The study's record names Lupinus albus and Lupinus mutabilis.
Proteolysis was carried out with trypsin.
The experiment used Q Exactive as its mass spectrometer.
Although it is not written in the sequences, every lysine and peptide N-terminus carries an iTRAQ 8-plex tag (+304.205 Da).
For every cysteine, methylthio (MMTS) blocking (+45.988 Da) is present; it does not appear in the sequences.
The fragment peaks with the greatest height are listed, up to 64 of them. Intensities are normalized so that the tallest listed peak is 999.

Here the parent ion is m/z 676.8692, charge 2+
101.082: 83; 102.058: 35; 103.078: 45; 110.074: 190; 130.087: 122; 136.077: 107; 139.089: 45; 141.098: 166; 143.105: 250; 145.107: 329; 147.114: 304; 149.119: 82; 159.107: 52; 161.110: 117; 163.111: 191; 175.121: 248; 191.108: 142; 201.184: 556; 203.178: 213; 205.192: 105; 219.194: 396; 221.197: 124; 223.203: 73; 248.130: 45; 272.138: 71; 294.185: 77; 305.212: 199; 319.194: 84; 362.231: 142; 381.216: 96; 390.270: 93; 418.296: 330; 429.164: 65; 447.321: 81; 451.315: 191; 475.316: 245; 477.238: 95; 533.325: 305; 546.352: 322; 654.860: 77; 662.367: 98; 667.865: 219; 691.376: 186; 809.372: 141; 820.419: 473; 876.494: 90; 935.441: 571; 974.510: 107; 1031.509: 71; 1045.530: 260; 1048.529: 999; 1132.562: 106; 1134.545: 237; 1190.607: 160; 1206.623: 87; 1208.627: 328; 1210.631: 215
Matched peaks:
175.121 → y1 +R
477.238 → y4 +STN
691.376 → y6 +TL
820.419 → y7 +E
935.441 → y8 +D
418.296 → b1 +I
533.325 → b2 +D
662.367 → b3 +E
876.494 → b5 +TL
272.138 → y2-NH3
667.865 → p-H2O^2
305.212 → intact tag
ID: IDETLSTNR
Assignment confidence: 98%
Modified residues: only the fixed ones
Elemental formula: C49[13C]7H97N16[15N]O21
Precursor mass error: -0.9 ppm
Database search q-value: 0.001
Order not shown by the fragments: T4-L5, S6-N8